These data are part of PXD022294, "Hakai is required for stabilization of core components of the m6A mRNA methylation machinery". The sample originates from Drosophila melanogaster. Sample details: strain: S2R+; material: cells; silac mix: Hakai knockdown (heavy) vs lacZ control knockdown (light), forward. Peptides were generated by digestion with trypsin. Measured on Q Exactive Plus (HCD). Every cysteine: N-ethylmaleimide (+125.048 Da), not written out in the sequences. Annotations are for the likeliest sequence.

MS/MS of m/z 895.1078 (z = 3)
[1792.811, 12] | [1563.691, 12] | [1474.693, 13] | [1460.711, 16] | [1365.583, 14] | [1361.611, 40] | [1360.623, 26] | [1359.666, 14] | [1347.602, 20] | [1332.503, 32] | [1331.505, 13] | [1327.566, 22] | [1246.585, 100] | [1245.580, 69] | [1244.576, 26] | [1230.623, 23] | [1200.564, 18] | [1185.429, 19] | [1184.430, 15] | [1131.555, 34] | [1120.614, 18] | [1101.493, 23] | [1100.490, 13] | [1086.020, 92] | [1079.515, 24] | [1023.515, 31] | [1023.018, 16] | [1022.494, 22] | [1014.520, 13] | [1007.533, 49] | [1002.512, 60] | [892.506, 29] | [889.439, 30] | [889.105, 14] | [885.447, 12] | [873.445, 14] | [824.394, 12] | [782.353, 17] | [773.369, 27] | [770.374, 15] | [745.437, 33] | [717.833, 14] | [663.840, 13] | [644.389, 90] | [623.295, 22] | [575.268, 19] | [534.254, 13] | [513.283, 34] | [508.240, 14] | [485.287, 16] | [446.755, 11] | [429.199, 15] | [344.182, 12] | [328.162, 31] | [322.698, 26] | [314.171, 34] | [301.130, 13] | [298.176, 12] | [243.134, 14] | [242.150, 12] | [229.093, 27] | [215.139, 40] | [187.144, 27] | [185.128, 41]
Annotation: {"644.389": "y(5)+", "322.698": "y(5)++", "745.437": "y(6)+", "892.506": "y(7)+", "446.755": "y(7)++", "1007.533": "y(8)+", "1120.614": "y(9)+", "1086.020": "y(19)++", "824.394": "y(21)+++", "513.283": "b(4)+", "1022.494": "b(9)+", "1079.515": "b(10)+", "717.833": "b(13)++", "1563.691": "b(14)+", "782.353": "b(14)++", "1246.585": "b(22)-NH3++", "485.287": "a(4)+", "889.105": "precursor-H2O+++", "889.439": "precursor-NH3+++"}
Proposed peptide: VIYHPEGPEGPEQ[Deamidated]ELDFTPPFKR
Probability: 85%
Mods: deamidation on Q13; Elemental formula: C124H179N29O38; Precursor error: +1.9 ppm; Cleavages seen: 10 of 22; Observed mass: 2682.302 Da